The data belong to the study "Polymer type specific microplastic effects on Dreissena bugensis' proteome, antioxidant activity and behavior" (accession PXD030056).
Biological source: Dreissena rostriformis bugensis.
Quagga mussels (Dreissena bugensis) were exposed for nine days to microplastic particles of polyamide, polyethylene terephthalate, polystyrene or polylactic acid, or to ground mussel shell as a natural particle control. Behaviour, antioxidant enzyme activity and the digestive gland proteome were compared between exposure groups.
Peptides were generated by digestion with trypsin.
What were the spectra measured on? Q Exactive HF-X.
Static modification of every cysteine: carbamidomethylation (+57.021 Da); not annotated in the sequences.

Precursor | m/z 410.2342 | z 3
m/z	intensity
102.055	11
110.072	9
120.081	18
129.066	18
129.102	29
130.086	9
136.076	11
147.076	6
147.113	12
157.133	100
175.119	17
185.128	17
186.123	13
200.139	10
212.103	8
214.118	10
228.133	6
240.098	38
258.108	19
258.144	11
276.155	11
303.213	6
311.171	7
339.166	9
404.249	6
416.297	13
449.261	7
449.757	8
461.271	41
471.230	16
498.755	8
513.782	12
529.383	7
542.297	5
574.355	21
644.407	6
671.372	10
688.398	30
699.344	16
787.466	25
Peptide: AIEQVNIGKEK
Estimated confidence: 0.99
Modified residues: none
Calculated monoisotopic mass: 1227.6823 Da
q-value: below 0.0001
From protein: Mammalian ependymin-related protein 1-like (DPMN_088273, A0A9D4KTU5)
Residues: 58-68
Annotated peaks: y1 at 147.113, y2 at 276.155, y3 at 404.249, y4 at 461.271, y5 at 574.355, y6 at 688.398, y7 at 787.466, b2 at 185.128, y1-H2O at 129.102, y1-NH3 at 130.086, y2-H2O at 258.144, y6-NH3 at 671.372, y8-H2O++ at 449.261, y8-NH3++ at 449.757, y9-H2O++ at 513.782, a2 at 157.133, internal GK at 186.123, internal QV-CO at 200.139, internal VN at 214.118, internal QV at 228.133, internal EQ-H2O at 240.098, internal EQ at 258.108, imm. E at 102.055